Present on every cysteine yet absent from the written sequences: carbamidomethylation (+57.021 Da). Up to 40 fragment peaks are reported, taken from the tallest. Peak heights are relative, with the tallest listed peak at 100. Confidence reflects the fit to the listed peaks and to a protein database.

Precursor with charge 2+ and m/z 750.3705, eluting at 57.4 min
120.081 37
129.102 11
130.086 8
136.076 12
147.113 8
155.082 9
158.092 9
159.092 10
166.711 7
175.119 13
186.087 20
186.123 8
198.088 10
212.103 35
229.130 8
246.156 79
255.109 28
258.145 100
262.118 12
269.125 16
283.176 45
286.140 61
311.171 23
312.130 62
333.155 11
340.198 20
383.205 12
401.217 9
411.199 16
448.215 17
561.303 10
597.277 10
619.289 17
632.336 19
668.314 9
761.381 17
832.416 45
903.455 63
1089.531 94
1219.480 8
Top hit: [+43.0058]-GPGGVWAAEAISDAR (prob. 0.99)
Mods: carbamylation on the N-terminus
Elemental formula: C64H98N20O22
Matched intensity: 59%
Order not fixed by the main ion series: G1-P2, S12-D13
Assignments:
y1 +R 175.12
y2 +A 246.16
y4 +SD 448.22
y5 +I 561.30
y6 +A 632.34
y7 +E 761.38
y8 +A 832.42
y9 +A 903.46
y10 +W 1089.53
b2 +[+43.0058]-GP 198.09
b3 +G 255.11
b4 +G 312.13
b5 +V 411.20
b6 +W 597.28
b7 +A 668.31
y1-NH3 158.09
y2-NH3 229.13
a5 383.21
PG internal 155.08
PGG internal 212.10
PGGV internal 311.17
Imm-W 159.09

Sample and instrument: The sample under study is from Homo sapiens. Recorded for this sample: clinical group: histologically normal; time: adult; material: lung; extract: basic reversed-phase peptide fractionation; method: basic reversed-phase fractionation, LTQ Orbitrap Velos; fraction: 05. Ions fragmented via HCD.